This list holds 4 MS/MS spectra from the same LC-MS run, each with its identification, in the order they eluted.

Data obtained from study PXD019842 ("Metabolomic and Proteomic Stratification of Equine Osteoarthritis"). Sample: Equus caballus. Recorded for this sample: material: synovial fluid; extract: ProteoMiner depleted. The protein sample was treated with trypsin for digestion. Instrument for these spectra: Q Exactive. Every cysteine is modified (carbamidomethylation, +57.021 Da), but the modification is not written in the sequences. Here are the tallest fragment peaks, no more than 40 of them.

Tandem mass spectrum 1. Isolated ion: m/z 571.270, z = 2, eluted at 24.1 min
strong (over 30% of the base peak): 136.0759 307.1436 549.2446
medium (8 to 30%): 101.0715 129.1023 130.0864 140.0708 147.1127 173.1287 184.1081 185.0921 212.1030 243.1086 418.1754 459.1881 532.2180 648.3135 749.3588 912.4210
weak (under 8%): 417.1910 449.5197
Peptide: QTYTVNQCK
Chance of being right: 99%
Other contenders: none
Calculated monoisotopic mass: 1140.5234 Da
Explained intensity: 78%
Measured neutral mass: 1140.525 Da
Order not shown by the fragments: Q1-T2, N6-Q7
Annotation: 101.0715 [a1], 129.1023 [y1-H2O], 130.0864 [y1-NH3], 136.0759 [imm. Y], 147.1127 [y1], 212.1030 [b2-H2O], 243.1086 [internal NQ], 307.1436 [y2], 417.1910 [y3-H2O], 418.1754 [y3-NH3], 532.2180 [y4-NH3], 549.2446 [y4], 648.3135 [y5], 749.3588 [y6], 912.4210 [y7]

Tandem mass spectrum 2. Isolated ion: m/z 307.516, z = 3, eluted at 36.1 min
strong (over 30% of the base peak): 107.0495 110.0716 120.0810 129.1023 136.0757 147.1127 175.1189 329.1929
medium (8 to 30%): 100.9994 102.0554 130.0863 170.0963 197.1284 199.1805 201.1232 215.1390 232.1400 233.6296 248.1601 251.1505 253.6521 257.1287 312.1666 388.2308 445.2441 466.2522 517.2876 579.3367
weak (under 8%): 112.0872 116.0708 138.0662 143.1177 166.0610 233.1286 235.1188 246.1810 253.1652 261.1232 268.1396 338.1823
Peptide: VEILHPGR
Chance of being right: 99%
Other contenders: none
Calculated monoisotopic mass: 919.5240 Da
Explained intensity: 38%
Measured neutral mass: 919.526 Da
Order not shown by the fragments: V1-I3
Annotation: 102.0554 [imm. E], 110.0716 [imm. H], 112.0872 [imm. R-NH3], 175.1189 [y1], 201.1232 [a2], 232.1400 [y2], 233.6296 [y4++], 312.1666 [y3-NH3], 329.1929 [y3], 466.2522 [y4], 579.3367 [y5]

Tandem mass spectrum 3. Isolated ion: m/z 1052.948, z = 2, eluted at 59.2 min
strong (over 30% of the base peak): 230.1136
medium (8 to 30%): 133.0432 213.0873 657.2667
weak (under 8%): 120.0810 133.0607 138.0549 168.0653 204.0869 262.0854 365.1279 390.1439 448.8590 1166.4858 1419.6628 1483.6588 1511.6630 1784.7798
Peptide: CRDLGSFSENM[Oxidation]VVFGCPN
Chance of being right: 90%
Other contenders: none
Calculated monoisotopic mass: 2103.8812 Da
Explained intensity: 87%
Measured neutral mass: 2103.881 Da
Order not shown by the fragments: C1-N10, F14-G15
Annotation: 120.0810 [imm. F], 133.0432 [a1], 133.0607 [y1], 213.0873 [y2-NH3], 230.1136 [y2], 262.0854 [internal NM[Oxidation]], 365.1279 [internal FGC], 390.1439 [y3], 657.2667 [b11++], 1166.4858 [b10], 1483.6588 [a13], 1511.6630 [b13]

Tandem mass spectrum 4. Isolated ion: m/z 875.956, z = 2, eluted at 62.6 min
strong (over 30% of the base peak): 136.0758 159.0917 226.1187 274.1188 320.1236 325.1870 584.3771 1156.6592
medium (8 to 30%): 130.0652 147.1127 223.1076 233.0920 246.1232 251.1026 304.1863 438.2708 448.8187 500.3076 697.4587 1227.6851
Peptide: YSSWAGSVTDLPQVIK
Chance of being right: 90%
Other contenders: none
Calculated monoisotopic mass: 1749.8938 Da
Explained intensity: 89%
Measured neutral mass: 1749.897 Da
Order not shown by the fragments: Y1-S2, S3-W4, G6-D10, P12-I15
Annotation: 136.0758 [imm. Y], 147.1127 [y1], 159.0917 [imm. W], 223.1076 [a2], 226.1187 [internal PQ], 233.0920 [b2-H2O], 246.1232 [internal SW-CO], 251.1026 [b2], 274.1188 [internal SW], 320.1236 [b3-H2O], 325.1870 [internal PQV], 438.2708 [internal LPQV], 584.3771 [y5], 697.4587 [y6], 1156.6592 [y11], 1227.6851 [y12]